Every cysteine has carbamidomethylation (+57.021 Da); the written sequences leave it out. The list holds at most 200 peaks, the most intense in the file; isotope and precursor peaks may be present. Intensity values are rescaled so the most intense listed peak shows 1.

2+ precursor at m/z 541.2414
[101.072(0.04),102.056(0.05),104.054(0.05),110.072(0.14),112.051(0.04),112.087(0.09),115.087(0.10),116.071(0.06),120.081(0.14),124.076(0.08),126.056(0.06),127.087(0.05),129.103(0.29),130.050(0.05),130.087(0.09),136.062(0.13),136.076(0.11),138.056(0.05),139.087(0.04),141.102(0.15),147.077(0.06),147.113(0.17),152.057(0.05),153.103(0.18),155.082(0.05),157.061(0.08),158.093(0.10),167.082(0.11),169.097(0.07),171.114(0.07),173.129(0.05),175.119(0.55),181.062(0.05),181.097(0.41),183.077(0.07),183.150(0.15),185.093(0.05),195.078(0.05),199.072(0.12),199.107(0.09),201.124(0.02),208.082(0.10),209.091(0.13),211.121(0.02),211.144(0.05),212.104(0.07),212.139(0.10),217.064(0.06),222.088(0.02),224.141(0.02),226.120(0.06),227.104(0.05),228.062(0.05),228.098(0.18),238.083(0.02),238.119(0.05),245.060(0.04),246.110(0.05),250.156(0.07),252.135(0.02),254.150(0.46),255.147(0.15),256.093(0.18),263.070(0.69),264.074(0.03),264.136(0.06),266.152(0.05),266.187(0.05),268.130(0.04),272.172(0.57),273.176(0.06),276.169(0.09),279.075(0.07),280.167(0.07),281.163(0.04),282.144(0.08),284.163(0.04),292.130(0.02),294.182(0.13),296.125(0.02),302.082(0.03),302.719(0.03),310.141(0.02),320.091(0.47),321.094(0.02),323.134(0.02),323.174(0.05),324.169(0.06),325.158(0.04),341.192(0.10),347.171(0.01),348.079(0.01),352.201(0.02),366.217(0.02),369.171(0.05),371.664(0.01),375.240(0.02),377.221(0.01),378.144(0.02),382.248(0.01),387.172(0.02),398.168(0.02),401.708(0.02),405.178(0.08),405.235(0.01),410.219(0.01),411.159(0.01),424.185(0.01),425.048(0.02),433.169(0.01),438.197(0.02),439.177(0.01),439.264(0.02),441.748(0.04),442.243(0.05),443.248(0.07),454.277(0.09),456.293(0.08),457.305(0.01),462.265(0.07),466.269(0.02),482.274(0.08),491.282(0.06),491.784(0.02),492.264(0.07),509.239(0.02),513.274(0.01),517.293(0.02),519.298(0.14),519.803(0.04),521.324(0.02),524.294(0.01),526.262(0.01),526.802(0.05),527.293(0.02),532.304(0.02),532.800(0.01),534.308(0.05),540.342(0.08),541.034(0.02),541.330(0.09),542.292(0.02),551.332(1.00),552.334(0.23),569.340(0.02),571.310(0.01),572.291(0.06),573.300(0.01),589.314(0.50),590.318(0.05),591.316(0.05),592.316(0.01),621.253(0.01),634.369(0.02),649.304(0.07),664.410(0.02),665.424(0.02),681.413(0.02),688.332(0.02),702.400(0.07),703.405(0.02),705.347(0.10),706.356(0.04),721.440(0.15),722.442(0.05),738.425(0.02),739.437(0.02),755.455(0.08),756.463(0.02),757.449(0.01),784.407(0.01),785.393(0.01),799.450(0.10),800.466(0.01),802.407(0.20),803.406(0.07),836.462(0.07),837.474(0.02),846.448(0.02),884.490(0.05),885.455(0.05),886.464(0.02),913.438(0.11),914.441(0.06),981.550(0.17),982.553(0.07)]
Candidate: M(+15.99)DGLPLS(+79.97)PR
Reliability: 0.99
PTMs: oxidation on M1 and phosphorylation on S7 | Chemical formula: C42H73N12O17PS | Calculated mass: 1080.4675 Da | Explained intensity: 35% | Backbone bonds with an ion: 5 of 8 | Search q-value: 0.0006 | Protein match: PHD finger and BAH domain-containing protein (NCU07412, Q7S1G1) | Protein positions: 1706-1714 | Order not fixed by the main ion series: M1-D2, P5-S7
Fragment annotation:
Imm-M: 104.054
Imm-R-NH3: 112.087
y1-NH3: 158.093
y1: 175.119
b2-CH4SO: 199.072
b2-H2O: 245.060
y2-NH3: 255.147
b3-CH4SO: 256.093
b2: 263.070
b2 M+1: 264.074
y2: 272.172
y2 M+1: 273.176
y5-H3PO4^2: 276.169
b3-H2O: 302.082
b3: 320.091
b3 M+1: 321.094
y5^2: 325.158
y3-H3PO4: 341.192
internal PLS(+79.97): 378.144
y4-H3PO4: 454.277
parent-CH4SO^2: 509.239
y5-H3PO4: 551.332
y5-H3PO4 M+1: 552.334
y5: 649.304
y6-H3PO4: 664.410
y7-H3PO4: 721.440
y7-H3PO4 M+1: 722.442
y8-H3PO4: 836.462

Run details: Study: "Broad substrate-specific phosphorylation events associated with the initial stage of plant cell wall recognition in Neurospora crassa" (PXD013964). Source organism: Neurospora crassa. The sample: strain: FGSC 2489; genotype: wild type; medium: Vogel's salts, pre-grown on 2% sucrose; treatment: D-xylose; dose: 2 mM; time: 2 minute; extract: IMAC phosphopeptide enrichment. Protein digestion was performed with trypsin. The experiment used Q Exactive as its mass spectrometer.